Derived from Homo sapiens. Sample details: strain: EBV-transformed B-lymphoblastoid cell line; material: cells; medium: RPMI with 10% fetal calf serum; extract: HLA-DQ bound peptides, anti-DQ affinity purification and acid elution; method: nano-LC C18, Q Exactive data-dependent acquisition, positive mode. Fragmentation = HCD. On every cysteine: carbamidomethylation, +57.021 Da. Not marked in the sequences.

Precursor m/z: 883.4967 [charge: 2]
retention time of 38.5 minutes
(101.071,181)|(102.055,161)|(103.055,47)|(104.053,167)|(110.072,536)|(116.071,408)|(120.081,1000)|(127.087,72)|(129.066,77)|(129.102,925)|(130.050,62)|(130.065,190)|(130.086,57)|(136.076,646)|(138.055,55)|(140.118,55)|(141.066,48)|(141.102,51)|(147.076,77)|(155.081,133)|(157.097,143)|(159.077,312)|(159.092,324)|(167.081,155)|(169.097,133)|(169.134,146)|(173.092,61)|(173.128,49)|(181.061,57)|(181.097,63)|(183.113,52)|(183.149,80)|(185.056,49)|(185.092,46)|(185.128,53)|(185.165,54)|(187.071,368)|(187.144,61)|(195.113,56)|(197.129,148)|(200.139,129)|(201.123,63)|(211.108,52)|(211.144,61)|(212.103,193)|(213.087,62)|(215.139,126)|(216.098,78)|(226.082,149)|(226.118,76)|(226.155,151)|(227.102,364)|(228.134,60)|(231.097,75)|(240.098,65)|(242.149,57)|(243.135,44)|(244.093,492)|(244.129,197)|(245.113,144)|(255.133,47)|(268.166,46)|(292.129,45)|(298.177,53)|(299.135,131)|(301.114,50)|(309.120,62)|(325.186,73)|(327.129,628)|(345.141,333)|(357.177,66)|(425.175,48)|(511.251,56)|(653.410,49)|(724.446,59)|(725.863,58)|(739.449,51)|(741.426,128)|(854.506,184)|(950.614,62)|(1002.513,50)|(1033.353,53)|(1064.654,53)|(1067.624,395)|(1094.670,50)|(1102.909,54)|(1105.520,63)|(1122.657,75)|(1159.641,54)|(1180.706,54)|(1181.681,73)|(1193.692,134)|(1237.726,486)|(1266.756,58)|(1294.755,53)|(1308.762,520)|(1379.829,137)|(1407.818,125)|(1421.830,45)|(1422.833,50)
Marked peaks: b4-H2O+ (327.129), y12+ (1308.762), b3+ (244.093), y11+ (1237.726), y1+ (116.071), y9+ (1067.624), b2+ (187.071), y2-H2O+ (227.102), b4+ (345.141), a2+ (159.077), y7+ (854.506), imm. E (102.055), b3-H2O+ (226.082), y2+ (245.113), a14+ (1379.829), y6+ (741.426), b14+ (1407.818), a3+ (216.098), INE internal (357.177), a13+ (1266.756), IAG internal (242.149), b6-H2O+ (511.251), y10+ (1180.706), b13+ (1294.755)
Possible peptides:
  DAGTIAGLNVLRIINEP [near certain, 99%]
Calculated monoisotopic mass: 1764.9734 Da | Intensity explained: 39% | Protein: Heat shock cognate 71 kDa protein (HSPA8, P11142) | Measured neutral mass: 1764.979 Da